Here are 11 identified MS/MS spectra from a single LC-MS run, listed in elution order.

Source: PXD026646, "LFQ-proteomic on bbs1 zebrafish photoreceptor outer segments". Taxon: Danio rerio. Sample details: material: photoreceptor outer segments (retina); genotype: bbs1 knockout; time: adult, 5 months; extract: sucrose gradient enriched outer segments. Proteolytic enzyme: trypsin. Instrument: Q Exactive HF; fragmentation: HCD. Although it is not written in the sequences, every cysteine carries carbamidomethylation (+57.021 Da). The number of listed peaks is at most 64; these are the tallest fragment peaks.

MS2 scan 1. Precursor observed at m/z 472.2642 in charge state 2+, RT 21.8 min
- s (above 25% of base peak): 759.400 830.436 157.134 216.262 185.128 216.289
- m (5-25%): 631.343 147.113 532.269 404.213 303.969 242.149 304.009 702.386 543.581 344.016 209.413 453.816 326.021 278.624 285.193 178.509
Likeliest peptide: LAGGLEQQK [very strong]
Formula: C40H70N12O14
Monoisotopic mass: 942.5134 Da
Error: +0.4 ppm
Matched intensity: 60%
Bond coverage: 5 of 8
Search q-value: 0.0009
Organism: Danio rerio
Labelled peaks: 147.113 y1+; 532.269 y4+; 759.400 y7+; 830.436 y8+; 185.128 b2+; 242.149 b3+; 157.134 a2+

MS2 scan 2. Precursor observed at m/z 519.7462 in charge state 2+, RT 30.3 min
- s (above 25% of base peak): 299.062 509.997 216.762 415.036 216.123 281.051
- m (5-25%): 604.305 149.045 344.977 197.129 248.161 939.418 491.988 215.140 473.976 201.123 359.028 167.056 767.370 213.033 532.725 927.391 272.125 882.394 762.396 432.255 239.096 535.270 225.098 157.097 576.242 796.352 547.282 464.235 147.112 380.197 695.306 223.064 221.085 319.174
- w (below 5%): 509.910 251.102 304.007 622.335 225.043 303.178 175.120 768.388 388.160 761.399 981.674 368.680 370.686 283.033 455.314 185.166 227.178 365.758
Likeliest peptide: VGDYGDISGR [strong]
Formula: C43H67N13O17
Monoisotopic mass: 1037.4778 Da
Error: +0.1 ppm
Matched intensity: 14%
Bond coverage: 8 of 9
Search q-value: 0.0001
Organism: Danio rerio
Labelled peaks: 175.120 y1+; 319.174 y3+; 432.255 y4+; 547.282 y5+; 604.305 y6+; 767.370 y7+; 882.394 y8+; 939.418 y9+; 157.097 b2+; 272.125 b3+
Apparently also in the isolation window: EIYSHMTCATDTK (3+), giving 147.112 y1+; 248.161 y2+; 464.235 y4+; 535.270 y5+; 695.306 y6+; 796.352 y7+; 927.391 y8+

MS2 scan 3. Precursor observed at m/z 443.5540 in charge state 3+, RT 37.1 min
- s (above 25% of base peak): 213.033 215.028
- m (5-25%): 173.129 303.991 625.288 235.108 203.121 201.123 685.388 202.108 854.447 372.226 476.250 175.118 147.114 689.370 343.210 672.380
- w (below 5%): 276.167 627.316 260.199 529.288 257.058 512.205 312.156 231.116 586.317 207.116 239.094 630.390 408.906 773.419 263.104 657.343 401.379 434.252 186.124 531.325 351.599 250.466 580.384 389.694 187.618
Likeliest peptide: MVM[+15.9949]PGGIDVHTR [strong]; M[+15.9949]VMPGGIDVHTR [very weak]
The doubt is over which residue is modified.
Formula: C55H93N17O17S2
Monoisotopic mass: 1327.6377 Da
Error: +1.9 ppm
Matched intensity: 13%
Bond coverage: 7 of 11
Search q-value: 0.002
Organism: Danio rerio
Labelled peaks, assuming the first: 175.118 y1+; 276.167 y2+; 207.116 y3++; 627.316 y5+; 854.447 y8+; 476.250 y9++; 231.116 b2+; 203.121 a2+

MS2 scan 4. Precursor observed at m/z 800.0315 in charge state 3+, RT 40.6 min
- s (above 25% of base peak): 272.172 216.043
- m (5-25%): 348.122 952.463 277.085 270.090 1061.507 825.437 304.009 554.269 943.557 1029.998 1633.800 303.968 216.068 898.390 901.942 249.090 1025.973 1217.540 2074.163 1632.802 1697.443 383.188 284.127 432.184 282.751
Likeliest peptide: M[+15.9949]EAM[+15.9949]TSAAQYIQTDPANRDPR [strong]
Formula: C97H156N30O37S2
Monoisotopic mass: 2397.0689 Da
Error: +1.6 ppm
Matched intensity: 50%
Bond coverage: 6 of 20
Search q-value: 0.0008
Organism: Danio rerio
Labelled peaks: 272.172 y2+; 825.437 y7+; 901.942 y16++; 952.463 y17++; 1025.973 y18++; 1061.507 y19++; 277.085 b2+; 348.122 b3+; 249.090 a2+; 554.269 internal-PANRD

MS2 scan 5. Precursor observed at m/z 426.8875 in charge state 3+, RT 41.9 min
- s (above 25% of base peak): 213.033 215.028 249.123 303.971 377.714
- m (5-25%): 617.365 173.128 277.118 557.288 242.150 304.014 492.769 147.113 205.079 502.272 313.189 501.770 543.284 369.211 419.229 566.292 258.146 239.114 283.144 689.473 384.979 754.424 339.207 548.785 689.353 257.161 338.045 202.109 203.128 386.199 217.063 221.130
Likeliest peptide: FEFTHTIQQK [very strong]
Formula: C59H87N15O17
Monoisotopic mass: 1277.6404 Da
Error: +0.2 ppm
Matched intensity: 38%
Bond coverage: 5 of 9
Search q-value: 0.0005
Organism: Danio rerio
Labelled peaks: 147.113 y1+; 617.365 y5+; 754.424 y6+; 377.714 y6++; 501.770 y8++; 566.292 y9++; 277.118 b2+; 257.161 y2-H2O+; 258.146 y2-NH3+; 386.199 y3-NH3+; 419.229 y7-H2O++; 492.769 y8-H2O++; 557.288 y9-H2O++; 249.123 a2+; 502.272 y8++ isotope

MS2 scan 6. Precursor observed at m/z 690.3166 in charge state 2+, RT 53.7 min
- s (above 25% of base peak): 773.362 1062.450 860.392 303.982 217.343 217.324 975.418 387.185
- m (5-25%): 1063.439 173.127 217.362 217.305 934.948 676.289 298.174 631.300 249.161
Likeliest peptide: FGISDSPPESMGR [strong]
Formula: C58H90N16O21S
Monoisotopic mass: 1378.6187 Da
Error: -0.0 ppm
Matched intensity: 53%
Bond coverage: 4 of 12
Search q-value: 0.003
Organism: Danio rerio
Labelled peaks: 773.362 y7+; 387.185 y7++; 860.392 y8+; 975.418 y9+; 1062.450 y10+

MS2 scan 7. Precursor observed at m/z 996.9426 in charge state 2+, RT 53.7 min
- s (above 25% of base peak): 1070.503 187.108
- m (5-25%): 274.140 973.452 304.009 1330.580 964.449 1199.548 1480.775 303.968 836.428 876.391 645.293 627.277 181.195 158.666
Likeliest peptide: MTSETLMEPPPETADKTD [strong]
Formula: C82H133N19O34S2
Monoisotopic mass: 1991.8704 Da
Error: +0.1 ppm
Matched intensity: 52%
Bond coverage: 5 of 17
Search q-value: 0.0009
Organism: Danio rerio
Labelled peaks: 876.391 y8+; 973.452 y9+; 1070.503 y10+; 1199.548 y11+; 1330.580 y12+; 645.293 b6-H2O+

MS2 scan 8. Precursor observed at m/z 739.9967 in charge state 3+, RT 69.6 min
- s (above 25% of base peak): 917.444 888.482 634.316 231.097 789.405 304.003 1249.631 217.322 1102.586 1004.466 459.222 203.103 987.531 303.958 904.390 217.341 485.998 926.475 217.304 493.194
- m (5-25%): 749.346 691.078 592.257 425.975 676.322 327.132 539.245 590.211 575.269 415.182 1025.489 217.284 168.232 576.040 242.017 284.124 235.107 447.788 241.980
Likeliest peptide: QAM[+15.9949]DQISGGYFSPADPDQFK [strong]
Formula: C97H140N24O34S
Monoisotopic mass: 2216.9684 Da
Error: -0.1 ppm
Matched intensity: 25%
Bond coverage: 5 of 19
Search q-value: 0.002
Organism: Danio rerio
Labelled peaks: 634.316 y5+; 749.346 y6+; 917.444 y8+; 459.222 y8++; 1004.466 y9+; 904.390 b9+; 284.124 internal-PAD

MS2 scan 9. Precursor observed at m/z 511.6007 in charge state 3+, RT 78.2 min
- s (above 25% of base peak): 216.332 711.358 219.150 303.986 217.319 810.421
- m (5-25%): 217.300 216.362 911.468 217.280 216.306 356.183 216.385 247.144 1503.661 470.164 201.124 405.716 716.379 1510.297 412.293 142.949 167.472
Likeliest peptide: VFFDITVGGHEVGR [strong]
Formula: C70H105N19O20
Monoisotopic mass: 1531.7783 Da
Error: +1.3 ppm
Matched intensity: 34%
Bond coverage: 4 of 13
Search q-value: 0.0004
Organism: Danio rerio
Labelled peaks: 711.358 y7+; 356.183 y7++; 810.421 y8+; 405.716 y8++; 911.468 y9+; 247.144 b2+; 219.150 a2+

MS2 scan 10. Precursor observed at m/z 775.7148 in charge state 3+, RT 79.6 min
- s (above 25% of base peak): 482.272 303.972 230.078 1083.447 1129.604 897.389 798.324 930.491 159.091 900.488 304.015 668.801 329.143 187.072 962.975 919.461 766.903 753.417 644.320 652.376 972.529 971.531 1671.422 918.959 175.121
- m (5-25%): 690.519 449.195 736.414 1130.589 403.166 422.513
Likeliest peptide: HSDVNMNVGELSAAFTAVPTHK [strong]
Formula: C100H157N29O33S
Monoisotopic mass: 2324.1219 Da
Error: +0.3 ppm
Matched intensity: 50%
Bond coverage: 9 of 21
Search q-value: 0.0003
Organism: Danio rerio
Labelled peaks: 482.272 y4+; 652.376 y6+; 753.417 y7+; 900.488 y8+; 971.531 y9+; 1129.604 y11+; 798.324 b7+; 897.389 b8+; 449.195 b8++; 1083.447 b10+; 668.801 b13-H2O++; 187.072 internal-GE; 329.143 internal-DVN; 972.529 y9+ isotope

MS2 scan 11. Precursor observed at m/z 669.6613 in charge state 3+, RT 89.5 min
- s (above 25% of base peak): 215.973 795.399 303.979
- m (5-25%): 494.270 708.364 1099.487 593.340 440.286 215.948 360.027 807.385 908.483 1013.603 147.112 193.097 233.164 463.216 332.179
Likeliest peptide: TKEDYLGYEISDVFTAR [strong]
Formula: C90H135N21O31
Monoisotopic mass: 2005.9633 Da
Error: -0.6 ppm
Matched intensity: 42%
Bond coverage: 6 of 16
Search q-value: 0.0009
Organism: Danio rerio
Labelled peaks: 494.270 y4+; 593.340 y5+; 708.364 y6+; 795.399 y7+; 908.483 y8+; 807.385 b7+; 1099.487 b9+; 463.216 internal-LGYE